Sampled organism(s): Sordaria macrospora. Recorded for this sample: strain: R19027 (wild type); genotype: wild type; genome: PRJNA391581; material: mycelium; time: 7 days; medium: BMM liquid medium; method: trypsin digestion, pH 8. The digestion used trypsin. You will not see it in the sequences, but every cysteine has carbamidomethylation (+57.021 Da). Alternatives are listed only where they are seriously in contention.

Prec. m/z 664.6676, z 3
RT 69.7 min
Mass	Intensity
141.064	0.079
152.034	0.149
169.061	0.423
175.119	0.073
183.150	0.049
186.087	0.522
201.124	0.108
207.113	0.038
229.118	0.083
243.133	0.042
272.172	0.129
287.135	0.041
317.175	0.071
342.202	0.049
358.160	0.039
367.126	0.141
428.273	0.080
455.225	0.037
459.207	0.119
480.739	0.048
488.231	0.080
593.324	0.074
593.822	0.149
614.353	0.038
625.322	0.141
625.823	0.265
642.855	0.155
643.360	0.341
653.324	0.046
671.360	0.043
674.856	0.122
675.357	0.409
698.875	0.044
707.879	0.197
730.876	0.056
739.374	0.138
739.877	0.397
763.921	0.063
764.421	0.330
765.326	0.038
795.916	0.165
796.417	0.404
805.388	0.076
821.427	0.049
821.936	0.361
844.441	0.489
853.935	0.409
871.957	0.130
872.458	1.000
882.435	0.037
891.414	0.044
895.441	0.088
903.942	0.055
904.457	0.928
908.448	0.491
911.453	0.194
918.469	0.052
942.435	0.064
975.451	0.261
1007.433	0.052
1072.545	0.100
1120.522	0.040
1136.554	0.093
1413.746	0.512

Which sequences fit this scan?
GQTDLEVLIDM[Oxidation]GFERPR (confident, 99%)

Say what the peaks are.
y1: 175.119
y2: 272.172
y3: 428.273
y7: 908.448
y9: 1136.554
y10++: 625.322
y11++: 674.856
y12++: 739.374
y13++: 795.916
b2: 186.087
b3: 287.135
y7-CH4SO: 844.441
y7-NH3: 891.414
y10-CH4SO++: 593.324
y11-CH4SO++: 642.855
y12-CH4SO: 1413.746
y13-CH4SO++: 763.921
y15-NH3++: 895.441
b2-NH3: 169.061
internal-LEV: 342.202
internal-DLE: 358.160
internal-TDLE: 459.207

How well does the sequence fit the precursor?
The expected m/z is 664.6667, making the error +1.4 ppm.

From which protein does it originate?
Uncharacterized protein (SMACR_05524, A0A8S8ZZB1), residues 2 to 18.